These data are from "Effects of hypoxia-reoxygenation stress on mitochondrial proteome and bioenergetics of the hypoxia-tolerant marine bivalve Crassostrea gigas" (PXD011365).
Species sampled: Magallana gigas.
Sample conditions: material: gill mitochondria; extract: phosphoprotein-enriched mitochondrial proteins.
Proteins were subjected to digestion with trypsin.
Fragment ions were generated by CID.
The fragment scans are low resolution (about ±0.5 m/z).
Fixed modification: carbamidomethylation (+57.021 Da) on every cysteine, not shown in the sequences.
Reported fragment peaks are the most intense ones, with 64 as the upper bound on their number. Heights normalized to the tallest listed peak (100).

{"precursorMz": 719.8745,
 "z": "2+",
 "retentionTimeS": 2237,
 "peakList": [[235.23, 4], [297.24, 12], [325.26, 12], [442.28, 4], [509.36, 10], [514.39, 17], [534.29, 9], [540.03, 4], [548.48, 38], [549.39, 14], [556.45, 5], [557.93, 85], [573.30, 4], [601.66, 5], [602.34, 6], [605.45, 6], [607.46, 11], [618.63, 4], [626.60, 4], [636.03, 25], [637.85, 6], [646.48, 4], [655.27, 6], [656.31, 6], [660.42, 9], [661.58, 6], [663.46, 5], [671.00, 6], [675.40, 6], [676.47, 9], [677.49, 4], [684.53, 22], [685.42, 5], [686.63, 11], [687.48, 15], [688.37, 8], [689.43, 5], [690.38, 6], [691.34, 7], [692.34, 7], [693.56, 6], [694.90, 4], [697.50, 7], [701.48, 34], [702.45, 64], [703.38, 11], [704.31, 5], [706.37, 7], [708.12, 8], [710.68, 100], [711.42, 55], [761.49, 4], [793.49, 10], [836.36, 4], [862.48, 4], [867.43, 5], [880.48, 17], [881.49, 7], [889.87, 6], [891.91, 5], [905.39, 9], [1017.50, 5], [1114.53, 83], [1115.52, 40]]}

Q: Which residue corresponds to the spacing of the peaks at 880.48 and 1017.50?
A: The peaks are 137.02 apart, matching histidine (H) with residue mass 137.06.

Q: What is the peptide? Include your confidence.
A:
#1 APGVPHSSTAPYVR, 99%

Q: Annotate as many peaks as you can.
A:
710.68 parent-H2O++
557.93 y10++
1114.53 y10+
1115.52 y10+ M+1
636.03 y12++
684.53 y13++
880.48 y8+
297.24 a4+
325.26 b4+
607.46 y11++
509.36 y9++
793.49 y7+
905.39 b10+
534.29 y4+
881.49 y8+ M+1
706.37 y6+
605.45 y5+
1017.50 y9+
862.48 y8-H2O+
646.48 b7+

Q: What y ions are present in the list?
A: y4, y5, y6, y7, y8, y9, y10, y11, y12 and y13.

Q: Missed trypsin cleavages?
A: No missed cleavages.

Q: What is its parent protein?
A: Ribosomal protein L18 (rpl18, Q70MP0), residues 157 to 170; number of other genes with the same peptide: 6.